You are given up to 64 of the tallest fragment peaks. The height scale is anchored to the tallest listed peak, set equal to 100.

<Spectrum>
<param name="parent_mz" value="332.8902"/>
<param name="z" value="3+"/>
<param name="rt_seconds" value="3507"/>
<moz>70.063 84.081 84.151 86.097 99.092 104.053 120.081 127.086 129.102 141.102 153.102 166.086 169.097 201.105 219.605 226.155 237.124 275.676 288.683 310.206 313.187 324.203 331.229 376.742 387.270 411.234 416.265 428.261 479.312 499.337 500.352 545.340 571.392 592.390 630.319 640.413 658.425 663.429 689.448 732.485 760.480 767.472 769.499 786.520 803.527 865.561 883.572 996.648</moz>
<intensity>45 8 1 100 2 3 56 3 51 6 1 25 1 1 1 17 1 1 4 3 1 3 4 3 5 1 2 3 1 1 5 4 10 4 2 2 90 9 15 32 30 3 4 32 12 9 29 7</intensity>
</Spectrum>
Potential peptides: {"IPKSAIRVI": 0.99}
Modifications: none
Intensity explained: 55%
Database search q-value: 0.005
Taxon: Homo sapiens
Precursor neutral mass: 995.649 Da
Order taken from the database: R7-V8
Assignments: {"70.06": "imm(P)", "84.08": "imm(K-NH3)", "86.10": "imm(L/I)", "226.16": "int(PK)", "313.19": "int(PKS)", "387.27": "y3", "428.26": "int(SAIR)", "500.35": "y4", "571.39": "y5", "640.41": "y6-H2O", "658.43": "y6", "769.50": "y7-NH3", "786.52": "y7", "865.56": "b8", "883.57": "y8"}

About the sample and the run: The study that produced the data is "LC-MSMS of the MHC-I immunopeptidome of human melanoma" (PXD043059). The sample material stems from Homo sapiens. Recorded for this sample: extract: MHC class I immunoprecipitated peptides. These are peptides measured without any protease digest. Which instrument? orbitrap.